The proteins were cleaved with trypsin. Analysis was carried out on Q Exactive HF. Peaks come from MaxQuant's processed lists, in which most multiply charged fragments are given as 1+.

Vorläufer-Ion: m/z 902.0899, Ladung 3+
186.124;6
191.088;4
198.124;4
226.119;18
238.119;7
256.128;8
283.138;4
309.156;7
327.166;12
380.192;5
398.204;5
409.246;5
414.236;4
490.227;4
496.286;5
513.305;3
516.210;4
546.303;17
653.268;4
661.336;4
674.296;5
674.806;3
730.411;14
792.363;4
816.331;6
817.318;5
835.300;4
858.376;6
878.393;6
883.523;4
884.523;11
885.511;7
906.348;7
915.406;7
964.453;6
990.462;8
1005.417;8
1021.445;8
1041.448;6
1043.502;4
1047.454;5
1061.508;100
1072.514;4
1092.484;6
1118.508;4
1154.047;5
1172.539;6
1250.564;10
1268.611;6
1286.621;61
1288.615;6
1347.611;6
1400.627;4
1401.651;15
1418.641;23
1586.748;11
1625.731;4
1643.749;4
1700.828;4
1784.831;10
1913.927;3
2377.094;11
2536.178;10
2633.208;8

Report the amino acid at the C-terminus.
The residue is lysine (K).

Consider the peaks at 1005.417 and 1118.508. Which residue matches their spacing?
The gap amounts to 113.091; the matching residue is leucine or isoleucine (L/I) at residue mass 113.084.

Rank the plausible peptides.
1. APGTAYDDDVLGKDPQPATMDHYVK, probability 0.99

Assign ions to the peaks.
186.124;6 [internal GK]
191.088;4 [n/a]
198.124;4 [a3]
226.119;18 [b3]
238.119;7 [internal PGT-H2O]
256.128;8 [internal PGT]
283.138;4 [n/a]
309.156;7 [b4-H2O]
327.166;12 [b4]
380.192;5 [b5-H2O]
398.204;5 [b5]
409.246;5 [y3]
414.236;4 [internal LGKD]
490.227;4 [internal PGTAY]
496.286;5 [n/a]
513.305;3 [n/a]
516.210;4 [internal PATMD]
546.303;17 [y4]
653.268;4 [internal PATMDH]
661.336;4 [y5]
674.296;5 [n/a]
674.806;3 [n/a]
730.411;14 [n/a]
792.363;4 [y6]
816.331;6 [n/a]
817.318;5 [n/a]
835.300;4 [n/a]
858.376;6 [n/a]
878.393;6 [n/a]
883.523;4 [n/a]
884.523;11 [n/a]
885.511;7 [n/a]
906.348;7 [b9]
915.406;7 [n/a]
964.453;6 [y8]
990.462;8 [n/a]
1005.417;8 [b10]
1021.445;8 [n/a]
1041.448;6 [n/a]
1043.502;4 [y9-H2O]
1047.454;5 [n/a]
1061.508;100 [y9]
1072.514;4 [y19(2+)]
1092.484;6 [n/a]
1118.508;4 [b11]
1154.047;5 [y20(2+)]
1172.539;6 [y10-NH3]
1250.564;10 [n/a]
1268.611;6 [y23(2+)]
1286.621;61 [y11]
1288.615;6 [n/a]
1347.611;6 [n/a]
1400.627;4 [b14-H2O]
1401.651;15 [y12]
1418.641;23 [b14]
1586.748;11 [y14]
1625.731;4 [b16-H2O]
1643.749;4 [b16]
1700.828;4 [n/a]
1784.831;10 [n/a]
1913.927;3 [y17]
2377.094;11 [n/a]
2536.178;10 [y23]
2633.208;8 [y24]